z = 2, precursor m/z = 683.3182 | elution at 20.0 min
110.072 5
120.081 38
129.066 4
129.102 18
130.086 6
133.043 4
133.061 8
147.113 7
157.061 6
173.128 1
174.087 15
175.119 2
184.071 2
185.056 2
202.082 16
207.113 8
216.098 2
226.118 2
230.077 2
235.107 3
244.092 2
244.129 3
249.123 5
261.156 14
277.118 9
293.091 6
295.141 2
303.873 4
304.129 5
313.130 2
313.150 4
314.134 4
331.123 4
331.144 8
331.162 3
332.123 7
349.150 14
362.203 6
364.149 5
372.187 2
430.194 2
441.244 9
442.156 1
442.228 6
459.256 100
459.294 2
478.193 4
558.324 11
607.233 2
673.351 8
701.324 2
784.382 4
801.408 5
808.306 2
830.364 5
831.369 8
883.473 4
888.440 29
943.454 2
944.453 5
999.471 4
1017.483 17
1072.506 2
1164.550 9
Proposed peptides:
* NSFESQDVPTNK	almost certain
Formula: C57H88N16O23
Monoisotopic mass: 1364.6208 Da
Bond coverage: 10 of 11
Protein match: Cardiomyopathy-associated protein 5 (CMYA5, Q8N3K9)
Precursor neutral mass: 1364.622 Da
Order not shown by the fragments: N1-S2
Annotation:
* 147.113 = y1
* 261.156 = y2
* 362.203 = y3
* 459.256 = y4
* 558.324 = y5
* 673.351 = y6
* 801.408 = y7
* 888.440 = y8
* 1017.483 = y9
* 1164.550 = y10
* 202.082 = b2
* 349.150 = b3
* 478.193 = b4
* 808.306 = b7
* 129.102 = y1-H2O
* 130.086 = y1-NH3
* 244.129 = y2-NH3
* 441.244 = y4-H2O
* 442.228 = y4-NH3
* 784.382 = y7-NH3
* 999.471 = y9-H2O
* 184.071 = b2-H2O
* 185.056 = b2-NH3
* 331.144 = b3-H2O
* 332.123 = b3-NH3
* 174.087 = a2
* 207.113 = int SF-CO
* 216.098 = int SQ
* 235.107 = int SF
* 244.092 = int QD
* 249.123 = int FE-CO
* 277.118 = int FE
* 295.141 = int PTN-H2O
* 313.150 = int PTN
* 331.123 = int SQD
* 364.149 = int SFE
* 430.194 = int SQDV
* 120.081 = immonium F

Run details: Derived from Homo sapiens. Conditions of this sample: material: right atrium biopsy; clinical group: mitral valve regurgitation; fraction: 10. Cleaved with trypsin. MS/MS on Q Exactive, fragmentation by HCD.